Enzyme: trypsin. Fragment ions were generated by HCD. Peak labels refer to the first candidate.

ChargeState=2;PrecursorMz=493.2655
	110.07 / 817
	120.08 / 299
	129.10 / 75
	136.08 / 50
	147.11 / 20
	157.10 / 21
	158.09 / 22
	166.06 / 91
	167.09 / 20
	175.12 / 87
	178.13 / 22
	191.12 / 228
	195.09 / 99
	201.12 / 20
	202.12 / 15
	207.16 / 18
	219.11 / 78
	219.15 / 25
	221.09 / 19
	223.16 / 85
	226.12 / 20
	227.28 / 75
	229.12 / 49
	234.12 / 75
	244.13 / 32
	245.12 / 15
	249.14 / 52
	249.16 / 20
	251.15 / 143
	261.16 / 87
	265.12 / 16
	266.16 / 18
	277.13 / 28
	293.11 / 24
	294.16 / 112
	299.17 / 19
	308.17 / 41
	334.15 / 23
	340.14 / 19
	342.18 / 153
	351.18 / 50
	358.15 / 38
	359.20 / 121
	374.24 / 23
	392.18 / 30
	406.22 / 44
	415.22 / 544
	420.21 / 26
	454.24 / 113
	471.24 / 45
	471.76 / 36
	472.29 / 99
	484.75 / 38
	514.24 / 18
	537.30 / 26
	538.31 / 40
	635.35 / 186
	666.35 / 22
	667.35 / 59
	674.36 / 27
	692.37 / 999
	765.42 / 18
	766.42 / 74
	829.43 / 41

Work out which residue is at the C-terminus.
Arginine [R].

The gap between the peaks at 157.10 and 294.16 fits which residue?
Measured gap 137.06 versus residue mass 137.06: a match to histidine (H).

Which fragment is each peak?
  175.12 y1
  359.20 y3
  472.29 y4
  635.35 y5
  692.37 y6
  829.43 y7
  415.22 y7(2+)
  157.10 b1
  294.16 b2
  351.18 b3
  514.24 b4
  158.09 y1-NH3
  245.12 y2-NH3
  342.18 y3-NH3
  674.36 y6-H2O
  406.22 y7-H2O(2+)
  129.10 a1
  266.16 a2
  484.75 p-NH3(2+)
  167.09 HG-CO internal
  195.09 HG internal
  221.09 GY internal
  358.15 HGY internal
  471.24 HGYL internal
  110.07 Imm-H
  136.08 Imm-Y

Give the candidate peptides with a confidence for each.
#1 (+43.01)-LHGYLPSR: 90%

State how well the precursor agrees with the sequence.
Taking 493.2643 as the calculated m/z, the error equals +2.4 ppm.

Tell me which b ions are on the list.
b1, b2, b3 and b4.